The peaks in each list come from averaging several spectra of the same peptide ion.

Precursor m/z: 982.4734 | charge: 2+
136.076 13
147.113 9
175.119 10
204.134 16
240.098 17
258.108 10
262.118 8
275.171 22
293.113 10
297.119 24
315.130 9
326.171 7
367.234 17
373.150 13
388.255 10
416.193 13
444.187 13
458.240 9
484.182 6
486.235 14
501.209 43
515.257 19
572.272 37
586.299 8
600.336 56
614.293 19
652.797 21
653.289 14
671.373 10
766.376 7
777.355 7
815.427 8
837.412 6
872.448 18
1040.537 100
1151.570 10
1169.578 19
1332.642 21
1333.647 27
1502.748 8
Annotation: 136.076 -> immonium Y | 147.113 -> y(1) | 204.134 -> y(2) | 240.098 -> b(2)-H2O | 258.108 -> b(2) | 262.118 -> int GFG | 275.171 -> y(3) | 293.113 -> int YE | 297.119 -> b(3)-H2O | 315.130 -> b(3) | 326.171 -> int PDI | 388.255 -> y(4) | 444.187 -> b(4)-H2O | 501.209 -> b(5)-H2O | 600.336 -> y(6) | 614.293 -> b(6)-H2O | 671.373 -> y(7) | 777.355 -> b(7)-H2O | 815.427 -> y(9) | 872.448 -> y(10) | 1040.537 -> y(12) | 1151.570 -> y(13)-H2O | 1169.578 -> y(13) | 1332.642 -> y(14) | 1333.647 -> y(14)+i | 1502.748 -> y(16)
Assignment: EQGFGLYEPAGGSAPDIAGK, 99%
Formula: C87H130N22O30
Theoretical neutral mass: 1962.9323 Da
Intensity explained: 73%
Bonds covered: 14 of 19
From protein: 3-isopropylmalate dehydrogenase (leuB, P30125)
Position in protein: 274-293
Order not shown by the fragments: E1-Q2, G5-L6, P9-A10, G12-S13, P15-D16

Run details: The biological source of the sample is Escherichia coli. The method of fragmentation was HCD.